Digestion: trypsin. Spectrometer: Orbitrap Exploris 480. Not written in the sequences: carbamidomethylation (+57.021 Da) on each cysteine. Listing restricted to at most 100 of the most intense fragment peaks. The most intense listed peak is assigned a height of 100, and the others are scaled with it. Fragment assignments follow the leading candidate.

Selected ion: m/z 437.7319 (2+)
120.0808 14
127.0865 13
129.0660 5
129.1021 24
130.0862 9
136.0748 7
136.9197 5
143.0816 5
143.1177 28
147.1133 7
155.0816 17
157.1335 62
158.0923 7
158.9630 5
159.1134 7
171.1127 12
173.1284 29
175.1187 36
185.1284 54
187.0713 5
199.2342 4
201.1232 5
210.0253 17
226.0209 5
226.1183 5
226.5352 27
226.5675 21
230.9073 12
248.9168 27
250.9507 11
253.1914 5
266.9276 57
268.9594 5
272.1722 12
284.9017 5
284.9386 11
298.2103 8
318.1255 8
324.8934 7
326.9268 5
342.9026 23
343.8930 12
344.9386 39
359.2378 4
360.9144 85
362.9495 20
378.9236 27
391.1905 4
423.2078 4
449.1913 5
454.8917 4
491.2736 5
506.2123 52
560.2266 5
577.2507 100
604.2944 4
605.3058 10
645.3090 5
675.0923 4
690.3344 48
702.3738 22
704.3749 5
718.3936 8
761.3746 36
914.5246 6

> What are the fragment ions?
- 175.1187: y1 +R
- 449.1913: y3 +NC
- 506.2123: y4 +G
- 577.2507: y5 +A
- 690.3344: y6 +I
- 761.3746: y7 +A
- 185.1284: b2 +LA
- 298.2103: b3 +I
- 158.0923: y1-NH3
- 318.1255: y2-NH3
- 560.2266: y5-NH3
- 157.1335: a2

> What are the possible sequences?
LAIAGNCR, probability 0.99

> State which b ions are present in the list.
b2 and b3.

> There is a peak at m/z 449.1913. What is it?
The ion y3 gives the peak at m/z 449.1913; it corresponds to the last 3 residues (NCR), charge 1+.

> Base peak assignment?
The m/z 577.2507 peak is y5, meaning the last 5 residues (AGNCR), charge 1+.